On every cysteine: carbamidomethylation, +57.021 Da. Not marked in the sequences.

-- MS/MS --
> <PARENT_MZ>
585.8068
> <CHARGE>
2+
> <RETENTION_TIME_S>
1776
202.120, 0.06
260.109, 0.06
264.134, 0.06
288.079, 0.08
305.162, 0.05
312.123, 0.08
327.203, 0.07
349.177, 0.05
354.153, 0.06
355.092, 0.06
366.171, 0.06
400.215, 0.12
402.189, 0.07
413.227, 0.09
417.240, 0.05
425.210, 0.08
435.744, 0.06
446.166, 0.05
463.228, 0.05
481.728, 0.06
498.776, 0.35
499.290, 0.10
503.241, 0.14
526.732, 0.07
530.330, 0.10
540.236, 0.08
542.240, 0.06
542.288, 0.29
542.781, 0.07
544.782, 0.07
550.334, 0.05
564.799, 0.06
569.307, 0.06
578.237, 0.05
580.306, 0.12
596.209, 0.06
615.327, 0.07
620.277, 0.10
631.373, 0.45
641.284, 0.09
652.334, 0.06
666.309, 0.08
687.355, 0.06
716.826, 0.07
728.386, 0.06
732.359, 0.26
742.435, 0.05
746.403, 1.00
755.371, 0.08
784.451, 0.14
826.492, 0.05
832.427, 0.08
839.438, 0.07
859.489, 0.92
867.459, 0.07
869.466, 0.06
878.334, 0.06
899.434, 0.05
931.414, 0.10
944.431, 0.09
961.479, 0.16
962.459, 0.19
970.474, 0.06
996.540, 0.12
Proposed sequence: SSHIDTLLER, low, 50%; SSHLDTLLER, low, 50%
The sequence fits with Ile and with Leu.
Precursor neutral mass: 1169.599 Da
Matched peaks for the first candidate: 312.12 -> b(3); 400.22 -> y(3)-NH3; 417.24 -> y(3); 425.21 -> b(4); 498.78 -> y(8)²⁺; 530.33 -> y(4); 540.24 -> b(5); 542.29 -> y(9)²⁺; 631.37 -> y(5); 641.28 -> b(6); 728.39 -> y(6)-H2O; 746.40 -> y(6); 859.49 -> y(7); 867.46 -> b(8); 996.54 -> y(8)

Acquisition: The analysed material came from Homo sapiens. Digestion enzyme: trypsin. The instrument used was autoflex.